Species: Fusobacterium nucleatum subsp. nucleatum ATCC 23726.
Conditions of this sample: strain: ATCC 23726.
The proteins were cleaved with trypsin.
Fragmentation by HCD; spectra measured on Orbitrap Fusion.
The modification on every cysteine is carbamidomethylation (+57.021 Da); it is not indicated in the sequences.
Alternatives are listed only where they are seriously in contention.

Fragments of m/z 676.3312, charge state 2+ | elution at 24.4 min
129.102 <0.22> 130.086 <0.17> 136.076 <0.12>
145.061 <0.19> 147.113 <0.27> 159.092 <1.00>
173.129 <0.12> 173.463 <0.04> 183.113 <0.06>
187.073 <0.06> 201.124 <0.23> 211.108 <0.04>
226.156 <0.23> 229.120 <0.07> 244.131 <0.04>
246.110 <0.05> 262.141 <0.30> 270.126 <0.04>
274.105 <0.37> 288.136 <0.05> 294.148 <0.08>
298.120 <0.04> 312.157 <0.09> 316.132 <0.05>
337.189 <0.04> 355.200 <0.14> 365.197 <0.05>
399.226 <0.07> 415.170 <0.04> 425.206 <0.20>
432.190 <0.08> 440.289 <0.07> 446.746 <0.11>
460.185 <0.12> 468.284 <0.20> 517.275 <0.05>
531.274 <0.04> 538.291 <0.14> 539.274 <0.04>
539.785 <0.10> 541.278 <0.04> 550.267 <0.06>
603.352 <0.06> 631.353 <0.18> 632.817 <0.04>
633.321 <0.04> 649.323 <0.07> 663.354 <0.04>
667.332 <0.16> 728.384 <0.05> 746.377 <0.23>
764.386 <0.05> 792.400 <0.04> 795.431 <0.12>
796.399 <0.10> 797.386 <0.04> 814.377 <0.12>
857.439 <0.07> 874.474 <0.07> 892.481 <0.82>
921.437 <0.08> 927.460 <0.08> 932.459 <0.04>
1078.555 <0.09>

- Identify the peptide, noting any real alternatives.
  SGEWPKEIYDK
Conf.: very high, 99%

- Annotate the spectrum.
  y1-H2O 129.102; y1-NH3 130.086; Y immonium 136.076; b2 145.061; y1 147.113; W immonium 159.092; internal GE 187.073; internal PK 226.156; y2-H2O 244.131; a3 246.110; y2 262.141; b3 274.105; internal EW-CO 288.136; internal EW-H2O 298.120; internal EW 316.132; internal PKE-H2O 337.189; internal PKE 355.200; y3 425.206; a4 432.190; y7++ 446.746; b4 460.185; internal PKEI 468.284; y8-NH3++ 531.274; y4 538.291; y8++ 539.785; internal EWPK 541.278; internal PKEIY 631.353; y10++ 632.817; y10++ isotope 633.321; y5-H2O 649.323; y5 667.332; internal PKEIYD 746.377; y6 795.431; b7 814.377; y7-H2O 874.474; y7 892.481; b8 927.460; y8 1078.555
Likely co-fragmented peptide: EVTVEEINAAM[+15.9949]K (2+), giving b2 229.120; y2 294.148; y5 550.267; y6 663.354; y7 792.400; y8 921.437